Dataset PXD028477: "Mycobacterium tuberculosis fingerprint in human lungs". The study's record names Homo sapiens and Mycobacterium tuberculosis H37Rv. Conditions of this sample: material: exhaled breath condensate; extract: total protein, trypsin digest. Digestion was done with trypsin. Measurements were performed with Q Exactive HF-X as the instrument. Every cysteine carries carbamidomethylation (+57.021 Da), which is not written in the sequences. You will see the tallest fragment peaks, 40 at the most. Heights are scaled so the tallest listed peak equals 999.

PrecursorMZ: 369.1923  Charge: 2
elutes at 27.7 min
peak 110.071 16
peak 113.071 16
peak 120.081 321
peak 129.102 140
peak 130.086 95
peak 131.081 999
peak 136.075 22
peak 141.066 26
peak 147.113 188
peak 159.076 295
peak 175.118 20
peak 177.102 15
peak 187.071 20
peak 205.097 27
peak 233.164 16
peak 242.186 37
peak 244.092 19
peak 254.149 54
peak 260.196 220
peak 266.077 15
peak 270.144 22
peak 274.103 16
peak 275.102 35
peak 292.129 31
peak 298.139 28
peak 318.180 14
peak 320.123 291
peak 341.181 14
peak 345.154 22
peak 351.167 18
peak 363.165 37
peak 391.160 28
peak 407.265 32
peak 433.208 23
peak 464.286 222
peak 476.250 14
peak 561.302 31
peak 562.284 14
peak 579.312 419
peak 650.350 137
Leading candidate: SADGFLK
Confidence: very likely, 90%
Modifications: none
Formula: C33H52N8O11
Calculated monoisotopic mass: 736.3756 Da
Intensity explained: 91%
Bonds covered: 6 of 6
Measured neutral mass: 736.370 Da
Termini: one end was not made by the enzyme
Order taken from the database: none
Interpreted peaks: 120.081 -> imm(F) | 129.102 -> y1-H2O | 130.086 -> y1-NH3 | 131.081 -> a2 | 141.066 -> b2-H2O | 147.113 -> y1 | 159.076 -> b2 | 177.102 -> GF-CO internal | 187.071 -> AD internal | 205.097 -> GF internal | 242.186 -> y2-H2O | 244.092 -> ADG internal | 260.196 -> y2 | 274.103 -> b3 | 318.180 -> GFL internal | 320.123 -> DGF internal | 391.160 -> ADGF internal | 407.265 -> y3 | 433.208 -> DGFL internal | 464.286 -> y4 | 561.302 -> y5-H2O | 562.284 -> y5-NH3 | 579.312 -> y5 | 650.350 -> y6